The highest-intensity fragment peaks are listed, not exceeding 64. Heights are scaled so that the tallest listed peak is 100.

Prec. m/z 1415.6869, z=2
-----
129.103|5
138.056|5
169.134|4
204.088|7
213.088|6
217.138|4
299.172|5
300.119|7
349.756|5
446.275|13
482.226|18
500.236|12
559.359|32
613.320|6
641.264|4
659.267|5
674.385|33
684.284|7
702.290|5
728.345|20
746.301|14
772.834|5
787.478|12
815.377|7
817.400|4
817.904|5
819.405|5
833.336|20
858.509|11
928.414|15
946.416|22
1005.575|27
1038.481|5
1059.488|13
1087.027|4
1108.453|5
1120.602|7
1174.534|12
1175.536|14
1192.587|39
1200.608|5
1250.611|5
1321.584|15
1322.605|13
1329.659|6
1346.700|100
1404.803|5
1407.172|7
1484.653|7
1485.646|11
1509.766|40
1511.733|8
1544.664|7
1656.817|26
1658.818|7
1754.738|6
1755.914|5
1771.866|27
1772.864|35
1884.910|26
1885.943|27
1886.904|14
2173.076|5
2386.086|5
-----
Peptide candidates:
1. LMSDPDSSIIDFYPEDFAIDLNGKK	confident
Mods: none
Error: +6.1 ppm
Protein: 5'-3' exoribonuclease 2 (XRN2, Q9H0D6)
Protein positions: 617-641
Assigned peaks: y4 at 446.275, y5 +L at 559.359, y6 +D at 674.385, y7 +I at 787.478, y8 +A at 858.509, y9 +F at 1005.575, y10 +D at 1120.602, y12 +PE at 1346.700, y13 +Y at 1509.766, y14 +F at 1656.817, y15 +D at 1771.866, y16 +I at 1884.910, y21(2+) at 1192.587, b6 at 659.267, b7 +S at 746.301, b8 +S at 833.336, b9 +I at 946.416, b10 +I at 1059.488, b11 +D at 1174.534, b12 +F at 1321.584, b13 +Y at 1484.653, y1-H2O at 129.103, y12-NH3 at 1329.659, b6-H2O at 641.264, b9-H2O at 928.414, a2 at 217.138, parent-NH3(2+) at 1407.172, DP internal at 213.088, SDP internal at 300.119, PDSSI internal at 500.236, PDSSII internal at 613.320, b11 isotope at 1175.536, b13 isotope at 1485.646, y15 isotope at 1772.864

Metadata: The sample derives from Homo sapiens. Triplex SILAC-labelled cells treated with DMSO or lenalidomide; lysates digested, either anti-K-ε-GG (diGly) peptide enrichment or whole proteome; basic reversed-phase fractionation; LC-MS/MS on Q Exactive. Conditions of this sample: extract: whole proteome; method: triplex SILAC (light/medium/heavy), basic reversed-phase fractionation, Q Exactive; silac mix: light DMSO, medium lenalidomide 1 uM, heavy lenalidomide 10 uM; fraction: 12. The protease used was trypsin. These are HCD spectra.